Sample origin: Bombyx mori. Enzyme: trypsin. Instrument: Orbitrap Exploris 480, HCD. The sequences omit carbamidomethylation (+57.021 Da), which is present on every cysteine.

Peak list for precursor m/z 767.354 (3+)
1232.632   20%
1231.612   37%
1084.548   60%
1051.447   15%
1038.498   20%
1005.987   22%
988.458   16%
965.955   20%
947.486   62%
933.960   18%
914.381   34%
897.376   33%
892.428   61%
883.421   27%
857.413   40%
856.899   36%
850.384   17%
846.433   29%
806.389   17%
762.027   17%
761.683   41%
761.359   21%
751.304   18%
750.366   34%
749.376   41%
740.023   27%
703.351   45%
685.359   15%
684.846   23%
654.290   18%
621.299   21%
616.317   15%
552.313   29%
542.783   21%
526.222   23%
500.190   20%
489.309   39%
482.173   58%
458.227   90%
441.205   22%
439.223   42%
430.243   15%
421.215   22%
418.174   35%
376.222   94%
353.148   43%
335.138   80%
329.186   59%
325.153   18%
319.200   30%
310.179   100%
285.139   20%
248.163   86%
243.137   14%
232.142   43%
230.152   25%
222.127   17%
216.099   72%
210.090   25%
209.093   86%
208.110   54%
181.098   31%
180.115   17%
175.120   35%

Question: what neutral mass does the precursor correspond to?
Evaluating 3 × (m/z − 1.00728) gives 2299.040 Da.

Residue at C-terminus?
That is lysine (K).

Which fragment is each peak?
208.110: b2-H2O; 209.093: b2-NH3; 216.099: internal TN; 230.152: y2-H2O; 243.137: internal EI; 248.163: y2; 285.139: internal HF; 319.200: y3; 353.148: b4-NH3; 376.222: y4; 489.309: y5; 500.190: b5-NH3; 526.222: b10-H2O²⁺; 542.783: y10²⁺; 616.317: y11²⁺; 684.846: y12²⁺; 749.376: y13²⁺; 761.359: prec-H2O³⁺; 761.683: prec-NH3³⁺; 806.389: y14²⁺; 846.433: y8; 856.899: y15²⁺; 883.421: y16-H2O²⁺; 892.428: y16²⁺; 897.376: b16-H2O²⁺; 914.381: b9-H2O; 947.486: y9; 965.955: y17²⁺; 1051.447: b10-H2O; 1084.548: y10; 1231.612: y11

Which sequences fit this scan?
1. QPGSM[Oxidation]ATNEHFHTNNEIGATK	99%

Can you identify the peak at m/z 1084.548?
m/z 1084.548 = y10; the last 10 residues (HTNNEIGATK), charge 1+.

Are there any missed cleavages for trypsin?
It has none.